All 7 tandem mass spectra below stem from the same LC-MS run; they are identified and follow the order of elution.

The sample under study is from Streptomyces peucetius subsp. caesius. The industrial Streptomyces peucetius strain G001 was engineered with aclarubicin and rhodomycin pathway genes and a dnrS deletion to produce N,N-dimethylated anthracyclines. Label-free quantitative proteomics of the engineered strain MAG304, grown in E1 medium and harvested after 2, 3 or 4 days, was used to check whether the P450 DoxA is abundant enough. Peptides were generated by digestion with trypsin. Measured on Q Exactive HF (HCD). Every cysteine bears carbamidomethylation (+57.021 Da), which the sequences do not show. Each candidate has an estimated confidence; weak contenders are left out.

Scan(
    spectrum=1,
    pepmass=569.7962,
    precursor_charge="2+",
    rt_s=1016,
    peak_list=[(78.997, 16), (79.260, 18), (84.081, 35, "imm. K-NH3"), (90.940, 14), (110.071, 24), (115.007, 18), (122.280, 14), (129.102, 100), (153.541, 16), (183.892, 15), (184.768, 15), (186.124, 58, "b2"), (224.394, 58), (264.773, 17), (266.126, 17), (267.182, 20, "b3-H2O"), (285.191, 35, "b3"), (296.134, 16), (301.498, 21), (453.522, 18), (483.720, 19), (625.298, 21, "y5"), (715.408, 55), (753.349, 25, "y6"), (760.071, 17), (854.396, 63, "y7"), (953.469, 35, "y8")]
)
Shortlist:
1. GKVTQASYER | 0.90
Bonds covered: 4 of 9 | Organism: Streptomyces peucetius

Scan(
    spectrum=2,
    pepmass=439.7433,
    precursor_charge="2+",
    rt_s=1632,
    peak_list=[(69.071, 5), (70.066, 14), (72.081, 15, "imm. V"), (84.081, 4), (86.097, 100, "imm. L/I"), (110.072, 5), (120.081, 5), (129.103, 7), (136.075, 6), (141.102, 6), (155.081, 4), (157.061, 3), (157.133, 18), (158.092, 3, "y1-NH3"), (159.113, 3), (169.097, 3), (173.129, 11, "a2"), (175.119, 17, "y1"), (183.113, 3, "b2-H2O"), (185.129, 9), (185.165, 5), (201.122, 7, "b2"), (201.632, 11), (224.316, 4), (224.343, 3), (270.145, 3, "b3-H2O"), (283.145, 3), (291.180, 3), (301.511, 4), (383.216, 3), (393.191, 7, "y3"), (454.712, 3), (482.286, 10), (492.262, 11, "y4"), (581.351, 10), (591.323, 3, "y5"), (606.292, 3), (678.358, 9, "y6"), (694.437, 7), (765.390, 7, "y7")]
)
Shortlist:
1. ISSVVMSR | 0.99
Bonds covered: 6 of 7

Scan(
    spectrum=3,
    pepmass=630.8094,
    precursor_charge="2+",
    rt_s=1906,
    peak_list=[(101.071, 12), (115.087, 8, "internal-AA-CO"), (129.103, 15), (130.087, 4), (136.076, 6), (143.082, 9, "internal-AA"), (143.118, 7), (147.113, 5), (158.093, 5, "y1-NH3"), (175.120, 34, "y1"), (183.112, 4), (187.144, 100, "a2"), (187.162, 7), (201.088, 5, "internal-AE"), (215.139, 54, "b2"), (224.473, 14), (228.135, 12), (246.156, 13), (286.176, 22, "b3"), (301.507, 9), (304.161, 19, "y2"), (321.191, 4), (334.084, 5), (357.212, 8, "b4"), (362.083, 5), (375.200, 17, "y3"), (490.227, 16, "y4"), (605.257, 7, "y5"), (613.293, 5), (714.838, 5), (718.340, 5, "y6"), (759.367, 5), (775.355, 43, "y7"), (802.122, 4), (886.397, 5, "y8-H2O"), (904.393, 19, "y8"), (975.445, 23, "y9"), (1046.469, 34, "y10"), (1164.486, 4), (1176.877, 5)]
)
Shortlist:
1. TLAAEGLDDAER | 0.99
Bonds covered: 10 of 11

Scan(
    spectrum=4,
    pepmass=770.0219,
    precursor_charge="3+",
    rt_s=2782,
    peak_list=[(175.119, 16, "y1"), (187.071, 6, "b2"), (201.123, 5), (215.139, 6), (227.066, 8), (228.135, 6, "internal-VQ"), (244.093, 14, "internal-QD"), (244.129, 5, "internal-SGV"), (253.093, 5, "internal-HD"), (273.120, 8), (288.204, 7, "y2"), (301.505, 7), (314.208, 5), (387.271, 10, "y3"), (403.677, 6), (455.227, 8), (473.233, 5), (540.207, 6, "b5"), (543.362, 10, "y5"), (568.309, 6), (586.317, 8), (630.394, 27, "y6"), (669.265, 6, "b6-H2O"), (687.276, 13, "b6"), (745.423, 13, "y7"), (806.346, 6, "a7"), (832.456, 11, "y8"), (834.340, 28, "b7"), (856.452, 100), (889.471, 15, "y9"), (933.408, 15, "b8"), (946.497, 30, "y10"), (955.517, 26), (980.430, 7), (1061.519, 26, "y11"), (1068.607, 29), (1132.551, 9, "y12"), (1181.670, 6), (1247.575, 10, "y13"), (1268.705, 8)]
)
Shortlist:
1. GEHDTFFVQDADGGSDSGVVLR | 0.99
Bonds covered: 17 of 21
Looks chimeric with: SGQSLLVPGELSPTR, charge 2, m/z 770.92; its peaks: 273.120 b3 | 473.233 b5 | 586.317 b6 | 856.452 y8 | 955.517 y9 | 1068.607 y10

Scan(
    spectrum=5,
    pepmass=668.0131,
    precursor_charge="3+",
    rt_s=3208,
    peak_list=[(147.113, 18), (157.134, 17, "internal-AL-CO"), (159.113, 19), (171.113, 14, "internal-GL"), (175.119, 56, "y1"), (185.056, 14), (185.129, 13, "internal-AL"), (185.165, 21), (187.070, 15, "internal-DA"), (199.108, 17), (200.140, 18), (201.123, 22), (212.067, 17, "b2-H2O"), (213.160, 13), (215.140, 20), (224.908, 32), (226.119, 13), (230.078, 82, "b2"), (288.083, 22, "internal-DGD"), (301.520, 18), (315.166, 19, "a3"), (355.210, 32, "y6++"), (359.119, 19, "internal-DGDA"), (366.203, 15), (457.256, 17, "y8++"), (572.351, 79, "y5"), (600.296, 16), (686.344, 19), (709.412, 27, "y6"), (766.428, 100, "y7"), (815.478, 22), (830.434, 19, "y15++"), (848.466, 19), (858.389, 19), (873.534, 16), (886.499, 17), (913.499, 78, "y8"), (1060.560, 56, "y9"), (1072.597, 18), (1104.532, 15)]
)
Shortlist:
1. DNLKDGDALFFGHGLNIR | 0.90
Bonds covered: 8 of 17 | Organism: Streptomyces peucetius

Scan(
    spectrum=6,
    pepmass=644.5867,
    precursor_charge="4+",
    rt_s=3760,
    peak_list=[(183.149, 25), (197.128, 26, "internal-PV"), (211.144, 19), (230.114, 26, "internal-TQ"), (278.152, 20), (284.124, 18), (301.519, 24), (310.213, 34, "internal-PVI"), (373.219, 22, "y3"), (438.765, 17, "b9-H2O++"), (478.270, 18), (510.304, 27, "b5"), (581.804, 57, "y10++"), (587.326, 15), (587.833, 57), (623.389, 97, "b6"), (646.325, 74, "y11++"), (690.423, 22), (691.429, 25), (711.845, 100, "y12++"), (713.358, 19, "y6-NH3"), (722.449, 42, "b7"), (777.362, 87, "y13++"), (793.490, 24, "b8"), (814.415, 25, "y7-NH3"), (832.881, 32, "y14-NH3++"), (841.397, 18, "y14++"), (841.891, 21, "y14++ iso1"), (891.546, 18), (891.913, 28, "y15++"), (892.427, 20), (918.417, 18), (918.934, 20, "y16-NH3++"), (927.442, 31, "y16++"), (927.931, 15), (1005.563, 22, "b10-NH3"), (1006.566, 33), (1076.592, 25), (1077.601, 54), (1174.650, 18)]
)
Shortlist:
1. NAKPVIVATQMMESMITNSRPTR | 0.90
Bonds covered: 10 of 22 | Organism: Streptomyces peucetius

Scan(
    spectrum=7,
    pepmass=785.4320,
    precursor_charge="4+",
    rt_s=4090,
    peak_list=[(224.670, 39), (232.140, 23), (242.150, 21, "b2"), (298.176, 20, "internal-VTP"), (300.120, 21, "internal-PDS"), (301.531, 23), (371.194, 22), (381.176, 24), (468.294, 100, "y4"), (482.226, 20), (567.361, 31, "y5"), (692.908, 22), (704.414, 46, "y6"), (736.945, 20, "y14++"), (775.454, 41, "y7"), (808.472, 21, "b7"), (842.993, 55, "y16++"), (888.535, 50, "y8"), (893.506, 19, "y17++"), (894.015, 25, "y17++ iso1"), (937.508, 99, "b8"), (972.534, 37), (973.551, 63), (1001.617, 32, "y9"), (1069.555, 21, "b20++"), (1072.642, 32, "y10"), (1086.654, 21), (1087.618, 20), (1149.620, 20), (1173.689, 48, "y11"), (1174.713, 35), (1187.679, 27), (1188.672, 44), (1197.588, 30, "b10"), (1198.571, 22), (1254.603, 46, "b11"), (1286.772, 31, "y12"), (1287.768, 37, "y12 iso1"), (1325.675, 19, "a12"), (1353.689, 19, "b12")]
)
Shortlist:
1. LQLRPEAEMEGVTPDSVITAILAHVPVPR | 0.99
Bonds covered: 17 of 28